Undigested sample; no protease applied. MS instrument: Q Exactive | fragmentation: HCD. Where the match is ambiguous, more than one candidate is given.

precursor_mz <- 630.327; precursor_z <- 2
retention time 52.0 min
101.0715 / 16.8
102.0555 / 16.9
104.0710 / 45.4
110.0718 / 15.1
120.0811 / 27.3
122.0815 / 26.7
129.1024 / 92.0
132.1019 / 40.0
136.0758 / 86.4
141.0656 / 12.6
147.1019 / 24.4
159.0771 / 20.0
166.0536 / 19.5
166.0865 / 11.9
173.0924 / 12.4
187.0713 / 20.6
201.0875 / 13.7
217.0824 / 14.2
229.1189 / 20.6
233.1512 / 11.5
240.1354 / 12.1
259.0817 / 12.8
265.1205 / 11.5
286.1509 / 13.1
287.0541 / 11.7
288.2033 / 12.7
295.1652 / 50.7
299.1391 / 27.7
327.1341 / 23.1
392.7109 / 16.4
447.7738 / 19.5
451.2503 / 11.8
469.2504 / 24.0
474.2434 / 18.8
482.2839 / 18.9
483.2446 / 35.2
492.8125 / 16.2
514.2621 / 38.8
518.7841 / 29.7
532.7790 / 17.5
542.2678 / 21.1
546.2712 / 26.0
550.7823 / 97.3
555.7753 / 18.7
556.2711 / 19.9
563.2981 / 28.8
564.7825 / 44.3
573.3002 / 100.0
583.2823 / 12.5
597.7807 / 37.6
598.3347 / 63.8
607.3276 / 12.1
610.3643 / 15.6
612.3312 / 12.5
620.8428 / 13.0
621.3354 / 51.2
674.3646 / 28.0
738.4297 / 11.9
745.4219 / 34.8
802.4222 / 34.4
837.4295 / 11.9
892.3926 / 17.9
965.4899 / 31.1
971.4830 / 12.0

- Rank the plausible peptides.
  * REM[Oxidation]LKQYYI	0.99

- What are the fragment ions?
  132.1019 (y1) | 295.1652 (y2) | 286.1509 (b2) | 546.2712 (b4) | 674.3646 (b5) | 802.4222 (b6) | 965.4899 (b7) | 483.2446 (b7++) | 564.7825 (b8++) | 610.3643 (b5-CH4SO) | 738.4297 (b6-CH4SO) | 392.7109 (b6-H2O++) | 474.2434 (b7-H2O++) | 555.7753 (b8-H2O++) | 556.2711 (b8-NH3++) | 101.0715 (Imm-Q) | 102.0555 (Imm-E) | 136.0758 (Imm-Y)

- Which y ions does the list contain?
  y1 and y2.